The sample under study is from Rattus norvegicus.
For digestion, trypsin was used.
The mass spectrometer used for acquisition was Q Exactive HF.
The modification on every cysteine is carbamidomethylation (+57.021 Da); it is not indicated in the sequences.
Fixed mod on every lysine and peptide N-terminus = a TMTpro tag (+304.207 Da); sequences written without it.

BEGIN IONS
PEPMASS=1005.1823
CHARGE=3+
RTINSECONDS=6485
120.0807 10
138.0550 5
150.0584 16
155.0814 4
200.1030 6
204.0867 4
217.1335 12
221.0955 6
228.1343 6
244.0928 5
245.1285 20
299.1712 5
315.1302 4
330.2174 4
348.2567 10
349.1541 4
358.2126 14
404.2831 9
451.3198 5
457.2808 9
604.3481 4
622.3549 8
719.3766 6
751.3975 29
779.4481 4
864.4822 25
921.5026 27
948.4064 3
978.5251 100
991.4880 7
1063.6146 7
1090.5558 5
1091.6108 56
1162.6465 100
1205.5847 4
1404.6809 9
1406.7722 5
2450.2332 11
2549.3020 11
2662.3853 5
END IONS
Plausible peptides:
* VSMELGGLAPFIVFDSANVDQAVAGAM, probability 90%
PTMs: only the fixed ones
Molecular formula: C128[13C]7H214N30[15N]2O41S2
Calculated mass: 3012.5261 Da
Error: -0.3 ppm
Explained intensity: 86%
Bond coverage: 12 of 26
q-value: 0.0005
Protein: Succinate-semialdehyde dehydrogenase, mitochondrial (Aldh5a1, P51650)
Position in protein: 291-317
Cleavage: one end was not made by the enzyme
Stretches of unproven order: S2-M3, P10-F11, I12-V23, A24-G25
Ion assignments:
120.0807	immonium F
150.0584	y1
200.1030	int QA
217.1335	int PF-CO
221.0955	y2
228.1343	int LGG
244.0928	int DQ
245.1285	int PF
299.1712	int QAV
315.1302	int DQA
349.1541	y4
358.2126	int PFI
404.2831	b1
457.2808	int PFIV
604.3481	b3-H2O
622.3549	b3
719.3766	int PFIVFD
751.3975	b4
864.4822	b5
921.5026	b6
978.5251	b7
1063.6146	a8
1091.6108	b8
1162.6465	b9
1406.7722	b11
2549.3020	b22-NH3